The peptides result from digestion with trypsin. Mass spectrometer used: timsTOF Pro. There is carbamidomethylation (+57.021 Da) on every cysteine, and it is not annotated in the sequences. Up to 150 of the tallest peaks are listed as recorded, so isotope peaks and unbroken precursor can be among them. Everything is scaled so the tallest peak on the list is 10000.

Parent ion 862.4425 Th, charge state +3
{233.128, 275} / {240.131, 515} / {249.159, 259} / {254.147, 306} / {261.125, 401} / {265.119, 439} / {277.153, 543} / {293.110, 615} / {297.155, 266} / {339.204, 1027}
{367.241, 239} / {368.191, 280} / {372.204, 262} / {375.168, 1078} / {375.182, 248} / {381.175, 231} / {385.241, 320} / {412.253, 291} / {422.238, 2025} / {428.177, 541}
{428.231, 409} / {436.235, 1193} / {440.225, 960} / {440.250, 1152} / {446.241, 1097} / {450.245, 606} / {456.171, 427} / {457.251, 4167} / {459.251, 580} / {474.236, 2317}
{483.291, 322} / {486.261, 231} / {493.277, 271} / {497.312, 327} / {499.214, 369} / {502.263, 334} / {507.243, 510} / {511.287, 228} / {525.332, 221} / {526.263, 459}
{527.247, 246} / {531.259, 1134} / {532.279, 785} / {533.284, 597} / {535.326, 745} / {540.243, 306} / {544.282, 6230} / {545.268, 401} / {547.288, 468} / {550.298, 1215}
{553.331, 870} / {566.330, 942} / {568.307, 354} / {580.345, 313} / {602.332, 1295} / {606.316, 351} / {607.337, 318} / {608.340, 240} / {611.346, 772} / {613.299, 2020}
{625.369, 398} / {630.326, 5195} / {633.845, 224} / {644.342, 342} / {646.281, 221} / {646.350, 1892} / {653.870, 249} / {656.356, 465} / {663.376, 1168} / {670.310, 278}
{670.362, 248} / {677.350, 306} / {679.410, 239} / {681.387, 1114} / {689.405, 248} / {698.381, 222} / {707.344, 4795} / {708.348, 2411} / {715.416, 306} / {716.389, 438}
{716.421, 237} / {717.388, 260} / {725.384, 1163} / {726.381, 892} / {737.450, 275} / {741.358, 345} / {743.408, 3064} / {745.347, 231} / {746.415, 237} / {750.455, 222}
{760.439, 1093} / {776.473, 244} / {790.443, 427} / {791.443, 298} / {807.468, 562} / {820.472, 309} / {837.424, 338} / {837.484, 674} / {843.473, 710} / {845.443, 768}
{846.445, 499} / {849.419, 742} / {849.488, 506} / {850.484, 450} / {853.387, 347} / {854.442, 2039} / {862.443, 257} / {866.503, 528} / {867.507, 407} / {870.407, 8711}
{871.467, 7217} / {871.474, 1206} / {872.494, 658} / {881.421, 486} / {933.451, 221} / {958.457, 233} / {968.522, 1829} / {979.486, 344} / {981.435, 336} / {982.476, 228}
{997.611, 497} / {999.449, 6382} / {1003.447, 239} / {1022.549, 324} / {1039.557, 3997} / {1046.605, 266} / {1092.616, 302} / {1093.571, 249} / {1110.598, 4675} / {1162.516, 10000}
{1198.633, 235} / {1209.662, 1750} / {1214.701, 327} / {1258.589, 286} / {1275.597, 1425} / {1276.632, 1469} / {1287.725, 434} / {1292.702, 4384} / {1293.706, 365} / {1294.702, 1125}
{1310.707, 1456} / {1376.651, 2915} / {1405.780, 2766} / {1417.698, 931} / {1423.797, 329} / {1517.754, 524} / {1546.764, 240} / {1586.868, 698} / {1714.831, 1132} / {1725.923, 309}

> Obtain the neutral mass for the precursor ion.
Subtract 1.00728 from the m/z and multiply the result by 3: 2584.306 Da.

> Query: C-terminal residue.
R = arginine.

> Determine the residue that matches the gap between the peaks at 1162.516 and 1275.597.
The residue matching the gap of 113.081 is leucine or isoleucine (L/I), residue mass 113.084.

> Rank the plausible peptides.
M[Oxidation]LNVGVLQPAAVTIYEYYSPNAR
Assignment confidence: 0.99
Runners-up: n/a

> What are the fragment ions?
a2 (233.128); internal-IY-CO (249.159); b2 (261.125); internal-YE-CO (265.119); internal-IY (277.153); internal-YE (293.110); internal-QPA (297.155); internal-LQP (339.204); internal-QPAA (368.191); b3 (375.168); internal-AVTI (385.241); y4-NH3 (440.225); internal-PAAVT (440.250); a4 (446.241); y4 (457.251); b4 (474.236); internal-TIYE (507.243); b5 (531.259); y5 (544.282); internal-PAAVTI (553.331); b6-CH4SO (566.330); a6 (602.332); b6-NH3 (613.299); b6 (630.326); b7-CH4SO (679.410); y6 (707.344); y6 isotope (708.348); a7 (715.416); a7 isotope (716.421); b7 (743.408); b8-CH4SO (807.468); a8 (843.473); y15-NH3++ (849.419); y7-NH3 (853.387); b8-NH3 (854.442); precursor+++ (862.443); y7 (870.407); b8 (871.474); b9 (968.522); y8-H2O (981.435); y8 (999.449); b10 (1039.557); b11-NH3 (1093.571); b11 (1110.598); y9 (1162.516); b12 (1209.662); y10 (1275.597); b13-H2O (1292.702); b13-H2O isotope (1293.706); b13 (1310.707); y11 (1376.651); b14-H2O (1405.780); b14 (1423.797); y13 (1546.764); b15 (1586.868); y15 (1714.831)